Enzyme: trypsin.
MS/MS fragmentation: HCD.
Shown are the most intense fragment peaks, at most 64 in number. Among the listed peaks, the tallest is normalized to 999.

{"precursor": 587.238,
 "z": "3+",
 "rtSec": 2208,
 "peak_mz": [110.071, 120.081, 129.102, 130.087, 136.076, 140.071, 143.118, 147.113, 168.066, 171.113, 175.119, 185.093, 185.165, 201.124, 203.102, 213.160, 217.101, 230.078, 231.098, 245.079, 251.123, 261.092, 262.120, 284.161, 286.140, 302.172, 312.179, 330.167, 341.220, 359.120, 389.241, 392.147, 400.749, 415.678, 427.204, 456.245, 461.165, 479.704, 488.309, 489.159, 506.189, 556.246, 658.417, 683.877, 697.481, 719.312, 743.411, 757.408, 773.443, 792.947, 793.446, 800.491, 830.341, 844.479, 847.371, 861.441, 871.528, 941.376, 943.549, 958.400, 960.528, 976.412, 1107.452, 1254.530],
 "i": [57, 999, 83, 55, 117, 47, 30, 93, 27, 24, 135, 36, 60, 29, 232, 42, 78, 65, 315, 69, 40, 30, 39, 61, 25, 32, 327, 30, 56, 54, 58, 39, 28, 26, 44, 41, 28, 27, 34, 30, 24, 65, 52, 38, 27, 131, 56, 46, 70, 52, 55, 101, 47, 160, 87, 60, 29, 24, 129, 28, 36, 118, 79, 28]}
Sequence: FNDEFMEQYEDHR - confident, 99%
PTMs: none
Formula: C76H102N20O27S
Backbone bonds with an ion: 10 of 12
Measured neutral mass: 1758.692 Da
Stretches of unproven order: F1-N2, D3-E4
Labelled peaks:
  120.081 imm F
  312.179 y(2)
  175.119 y(1)
  719.312 y(5)
  976.412 y(7)
  136.076 imm Y
  847.371 y(6)
  1107.452 y(8)
  245.079 internal DE
  556.246 y(4)
  230.078 internal ND
  110.071 imm H
  359.120 internal NDE
  830.341 y(6)-NH3
  427.204 y(3)
  392.147 internal DEF
  262.120 b(2)
  489.159 b(4)-NH3
  261.092 internal ME
  958.400 y(7)-H2O
  1254.530 y(9)
  479.704 y(7)-H2O(2+)
  415.678 y(6)-NH3(2+)
  506.189 b(4)
Apparently also in the isolation window: TEVADGLVLEK/2 at m/z 587.32, with y(1) 147.113, b(2) 231.098, b(3) 330.167, y(3) 389.241, y(4) 488.309, y(6) 658.417, y(7) 773.443, y(8) 844.479, y(9) 943.549